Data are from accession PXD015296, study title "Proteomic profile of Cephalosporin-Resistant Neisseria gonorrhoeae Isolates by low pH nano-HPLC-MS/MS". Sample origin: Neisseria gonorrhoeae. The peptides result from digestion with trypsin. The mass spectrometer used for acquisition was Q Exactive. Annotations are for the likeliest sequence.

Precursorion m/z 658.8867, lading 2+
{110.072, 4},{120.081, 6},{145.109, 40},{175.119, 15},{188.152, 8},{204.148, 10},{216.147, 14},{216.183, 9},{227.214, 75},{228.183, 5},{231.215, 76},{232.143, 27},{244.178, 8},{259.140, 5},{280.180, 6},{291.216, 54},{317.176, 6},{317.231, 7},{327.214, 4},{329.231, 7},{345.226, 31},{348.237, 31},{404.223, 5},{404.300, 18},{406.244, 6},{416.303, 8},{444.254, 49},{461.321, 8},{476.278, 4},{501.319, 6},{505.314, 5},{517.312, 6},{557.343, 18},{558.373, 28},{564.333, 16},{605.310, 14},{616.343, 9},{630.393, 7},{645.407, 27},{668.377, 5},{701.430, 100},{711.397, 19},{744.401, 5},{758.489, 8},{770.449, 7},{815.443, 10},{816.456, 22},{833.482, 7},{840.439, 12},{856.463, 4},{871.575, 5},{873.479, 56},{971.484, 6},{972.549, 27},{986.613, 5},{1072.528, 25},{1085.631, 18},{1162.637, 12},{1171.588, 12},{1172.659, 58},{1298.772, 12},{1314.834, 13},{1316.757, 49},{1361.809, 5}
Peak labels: {"y1 +R": 175.119, "y6": 630.393, "y7 +A": 701.430, "y8 +N(+0.98)": 816.456, "y9 +G": 873.479, "y10 +V": 972.549, "y11 +L": 1085.631, "b1 +(+144.10)-S": 232.143, "b2 +L": 345.226, "b4 +VG": 501.319, "b5 +N(+0.98)": 616.343, "b7 +AG": 744.401, "b8 +A": 815.443, "y2-NH3": 259.140, "y9-NH3": 856.463, "b2-H2O": 327.214, "a1": 204.148, "a2": 317.231, "a3": 416.303, "whole tag": 145.109}
Candidate: (+144.10)-SLVGN(+0.98)AGALLTR, 99%
Chemical formula: C54[13C]3H101N16[15N]O18; Calculated monoisotopic mass: 1315.7581 Da; Explained intensity: 35%; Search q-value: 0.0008; Precursor neutral mass: 1315.759 Da